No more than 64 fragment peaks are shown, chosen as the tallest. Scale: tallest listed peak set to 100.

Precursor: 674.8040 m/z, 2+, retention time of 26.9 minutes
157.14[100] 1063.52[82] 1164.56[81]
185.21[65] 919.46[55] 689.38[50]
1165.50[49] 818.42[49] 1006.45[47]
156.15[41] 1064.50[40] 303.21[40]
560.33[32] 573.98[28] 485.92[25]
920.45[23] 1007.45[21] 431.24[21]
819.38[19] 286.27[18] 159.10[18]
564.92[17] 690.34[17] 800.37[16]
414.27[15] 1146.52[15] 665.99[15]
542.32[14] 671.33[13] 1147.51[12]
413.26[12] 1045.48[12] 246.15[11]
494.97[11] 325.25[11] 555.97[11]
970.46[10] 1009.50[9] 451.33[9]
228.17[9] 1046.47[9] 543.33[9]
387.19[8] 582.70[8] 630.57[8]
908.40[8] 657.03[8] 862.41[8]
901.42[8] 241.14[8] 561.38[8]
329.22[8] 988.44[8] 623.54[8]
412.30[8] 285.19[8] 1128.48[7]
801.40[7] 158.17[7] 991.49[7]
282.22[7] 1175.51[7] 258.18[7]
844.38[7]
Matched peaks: [(156.15, "y(1)+"), (303.21, "y(2)+"), (431.24, "y(3)+"), (560.33, "y(4)+"), (689.38, "y(5)+"), (818.42, "y(6)+"), (919.46, "y(7)+"), (1006.45, "y(8)+"), (1063.52, "y(9)+"), (1164.56, "y(10)+"), (185.21, "b(2)+"), (286.27, "b(3)+"), (285.19, "y(2)-H2O+"), (413.26, "y(3)-H2O+"), (414.27, "y(3)-NH3+"), (542.32, "y(4)-H2O+"), (671.33, "y(5)-H2O+"), (800.37, "y(6)-H2O+"), (901.42, "y(7)-H2O+"), (988.44, "y(8)-H2O+"), (494.97, "y(8)-H2O++"), (1045.48, "y(9)-H2O+"), (1146.52, "y(10)-H2O+"), (573.98, "y(10)-H2O++"), (325.25, "b(4)-H2O+"), (412.30, "b(5)-H2O+"), (1175.51, "b(11)-H2O+"), (157.14, "a(2)+"), (258.18, "a(3)+"), (665.99, "prec-H2O++"), (561.38, "y(4)+ M+1"), (690.34, "y(5)+ M+1"), (819.38, "y(6)+ M+1"), (920.45, "y(7)+ M+1"), (1007.45, "y(8)+ M+1"), (1064.50, "y(9)+ M+1"), (1165.50, "y(10)+ M+1")]
Matches:
* ALTGSTEEEQFH (almost certain, 99%)
PTMs: none
Error: -0.6 ppm
Measured neutral mass: 1347.593 Da
Order taken from the database: A1-L2

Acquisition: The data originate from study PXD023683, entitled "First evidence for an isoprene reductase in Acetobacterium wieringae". Conditions of this sample: organism: enrichment culture (Acetobacterium wieringae and Comamonas sp.); material: cells; medium: H2/bicarbonate minimal medium; treatment: no isoprene; time: 10 days. Proteins were digested with trypsin. The instrument was Orbitrap Fusion Lumos, and the fragmentation method was HCD. MS2 resolution: low (0.5 m/z tolerance).